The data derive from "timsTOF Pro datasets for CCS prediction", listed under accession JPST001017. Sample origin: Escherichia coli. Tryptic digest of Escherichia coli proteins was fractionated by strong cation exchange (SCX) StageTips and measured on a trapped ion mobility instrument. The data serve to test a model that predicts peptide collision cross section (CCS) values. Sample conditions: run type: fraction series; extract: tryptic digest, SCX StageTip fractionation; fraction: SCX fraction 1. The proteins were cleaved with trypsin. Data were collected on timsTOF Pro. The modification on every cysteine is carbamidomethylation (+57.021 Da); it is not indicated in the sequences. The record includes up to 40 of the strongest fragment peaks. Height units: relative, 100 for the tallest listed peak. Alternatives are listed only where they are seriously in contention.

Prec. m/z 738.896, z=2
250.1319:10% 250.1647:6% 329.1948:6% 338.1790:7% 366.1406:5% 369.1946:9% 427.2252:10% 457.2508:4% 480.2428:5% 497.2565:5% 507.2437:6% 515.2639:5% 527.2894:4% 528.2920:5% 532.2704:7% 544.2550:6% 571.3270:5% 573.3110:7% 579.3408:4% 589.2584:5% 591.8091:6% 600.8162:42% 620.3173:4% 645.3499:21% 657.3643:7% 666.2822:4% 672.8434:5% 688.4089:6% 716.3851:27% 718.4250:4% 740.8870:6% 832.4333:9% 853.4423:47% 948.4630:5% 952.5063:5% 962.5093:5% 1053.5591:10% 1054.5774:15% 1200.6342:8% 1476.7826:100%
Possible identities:
1. YIFTVHALDIER, probability 99%
Modifications: none
Elemental formula: C69H105N17O19
Matched intensity: 46%
Cleavages seen: 8 of 11
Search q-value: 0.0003
From protein: UPF0098 protein YbhB (ybhB, P12994)
Neutral mass: 1475.777 Da
Order not fixed by the main ion series: D9-R12
Fragment assignments:
mz,ion
853.4423,y7
600.8162,y10^2+
716.3851,y6
645.3499,y5
427.2252,y7^2+
1053.5591,y9
832.4333,b7
1200.6342,y10
657.3643,y11^2+
532.2704,y4
338.1790,int TVH
591.8091,y10-18^2+
952.5063,y8
527.2894,y9^2+